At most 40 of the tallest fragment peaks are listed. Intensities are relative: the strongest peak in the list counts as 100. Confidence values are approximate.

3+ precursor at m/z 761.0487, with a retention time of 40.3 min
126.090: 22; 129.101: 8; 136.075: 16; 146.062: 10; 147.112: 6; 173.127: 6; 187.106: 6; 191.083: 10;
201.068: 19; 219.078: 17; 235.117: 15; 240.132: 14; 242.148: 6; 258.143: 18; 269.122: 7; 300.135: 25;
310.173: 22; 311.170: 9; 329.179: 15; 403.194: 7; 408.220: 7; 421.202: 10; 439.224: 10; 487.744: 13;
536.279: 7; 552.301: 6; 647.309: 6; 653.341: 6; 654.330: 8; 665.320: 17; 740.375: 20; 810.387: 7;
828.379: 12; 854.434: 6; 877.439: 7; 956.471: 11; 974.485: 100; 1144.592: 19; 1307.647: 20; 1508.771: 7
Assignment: MSVSK(ac)AQSIYGIPHSTLEYK 55%; (ac)-MSVSKAQSIYGIPHSTLEYK 45%
Species: Homo sapiens
Peak labels, taking the likeliest candidate:
imm K(ac)-17 126.090
y1-18 129.101
imm Y 136.075
y1 147.112
internal SV 187.106
a2 191.083
b2-18 201.068
b2 219.078
internal PH 235.117
internal SK(ac)-18 240.132
internal K(ac)A 242.148
internal SK(ac) 258.143
b3-18 300.135
y2 310.173
internal SK(ac)A-18 311.170
internal SK(ac)A 329.179
y3-18 421.202
y3 439.224
b9^2 487.744
internal PHSTL 536.279
y4 552.301
y5 653.341
b12^2 654.330
internal PHSTLE 665.320
y6 740.375
y7 877.439
b9-18 956.471
b9 974.485
y10 1144.592
b12 1307.647

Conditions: The sample derives from Homo sapiens. The digest was prepared with trypsin. These are HCD spectra.